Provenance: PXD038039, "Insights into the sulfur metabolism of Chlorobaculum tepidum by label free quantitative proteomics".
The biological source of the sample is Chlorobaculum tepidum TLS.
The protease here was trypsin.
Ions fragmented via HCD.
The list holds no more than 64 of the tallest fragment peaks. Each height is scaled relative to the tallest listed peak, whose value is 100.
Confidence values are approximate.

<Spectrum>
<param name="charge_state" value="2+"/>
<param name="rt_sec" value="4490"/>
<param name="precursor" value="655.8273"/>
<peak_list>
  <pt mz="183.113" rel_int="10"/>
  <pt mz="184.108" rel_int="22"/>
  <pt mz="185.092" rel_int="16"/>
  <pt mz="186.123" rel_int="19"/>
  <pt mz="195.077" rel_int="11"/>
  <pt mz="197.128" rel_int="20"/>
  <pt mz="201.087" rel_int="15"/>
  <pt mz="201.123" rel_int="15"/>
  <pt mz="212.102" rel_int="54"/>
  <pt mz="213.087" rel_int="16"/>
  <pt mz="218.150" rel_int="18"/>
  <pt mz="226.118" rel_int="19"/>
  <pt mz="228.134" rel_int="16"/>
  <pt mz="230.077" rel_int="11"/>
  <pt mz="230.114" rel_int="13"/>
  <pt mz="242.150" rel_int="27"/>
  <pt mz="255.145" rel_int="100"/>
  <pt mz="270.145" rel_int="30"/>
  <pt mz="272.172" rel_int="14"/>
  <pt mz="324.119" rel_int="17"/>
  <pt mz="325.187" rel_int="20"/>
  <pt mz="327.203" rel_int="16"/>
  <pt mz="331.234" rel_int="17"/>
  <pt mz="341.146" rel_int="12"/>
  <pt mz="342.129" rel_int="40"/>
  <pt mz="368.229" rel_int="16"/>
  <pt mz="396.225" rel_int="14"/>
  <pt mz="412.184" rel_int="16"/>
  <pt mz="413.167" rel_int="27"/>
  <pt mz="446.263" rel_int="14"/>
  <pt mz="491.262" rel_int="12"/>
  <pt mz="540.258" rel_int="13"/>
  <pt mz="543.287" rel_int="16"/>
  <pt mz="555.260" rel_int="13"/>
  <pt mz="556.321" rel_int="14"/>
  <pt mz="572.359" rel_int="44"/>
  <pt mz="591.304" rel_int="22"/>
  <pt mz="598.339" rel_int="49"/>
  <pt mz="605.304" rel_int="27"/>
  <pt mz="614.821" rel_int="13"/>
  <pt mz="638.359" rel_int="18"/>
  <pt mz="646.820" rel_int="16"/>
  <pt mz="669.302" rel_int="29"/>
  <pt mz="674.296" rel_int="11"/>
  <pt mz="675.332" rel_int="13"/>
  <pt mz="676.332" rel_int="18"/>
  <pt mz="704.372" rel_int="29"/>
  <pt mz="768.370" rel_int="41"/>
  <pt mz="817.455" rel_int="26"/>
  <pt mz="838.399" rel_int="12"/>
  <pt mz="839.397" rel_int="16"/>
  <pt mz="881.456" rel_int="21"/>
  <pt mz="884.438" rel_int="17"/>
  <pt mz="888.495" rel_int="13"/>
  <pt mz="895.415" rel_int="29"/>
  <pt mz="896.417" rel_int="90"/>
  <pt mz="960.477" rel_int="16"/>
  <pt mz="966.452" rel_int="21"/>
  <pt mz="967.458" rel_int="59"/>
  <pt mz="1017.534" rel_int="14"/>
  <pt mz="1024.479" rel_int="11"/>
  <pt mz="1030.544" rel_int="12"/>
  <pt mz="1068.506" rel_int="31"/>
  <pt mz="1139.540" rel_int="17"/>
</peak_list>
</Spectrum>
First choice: QTEALVNNM[+15.9949]FK
Probability: 0.99
Close rivals: none
Chemical formula: C56H91N15O19S
Monoisotopic mass: 1309.6336 Da
Mass error: +4.9 ppm
Share of listed intensity explained: 30%
Cleavages seen: 5 of 10
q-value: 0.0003
Taxon: Chlorobaculum tepidum
Order taken from the database: Q1-T2, E3-A4, N8-K11
Identified fragments: 212.102 -> b2-H2O, 213.087 -> b2-NH3, 230.114 -> b2, 327.203 -> internal LVN, 341.146 -> b3-H2O, 342.129 -> b3-NH3, 412.184 -> b4-H2O, 413.167 -> b4-NH3, 491.262 -> y4-CH4SO, 555.260 -> y4, 605.304 -> y5-CH4SO, 646.820 -> precursor-H2O++, 669.302 -> y5, 704.372 -> y6-CH4SO, 768.370 -> y6, 817.455 -> y7-CH4SO, 881.456 -> y7, 888.495 -> y8-CH4SO, 1017.534 -> y9-CH4SO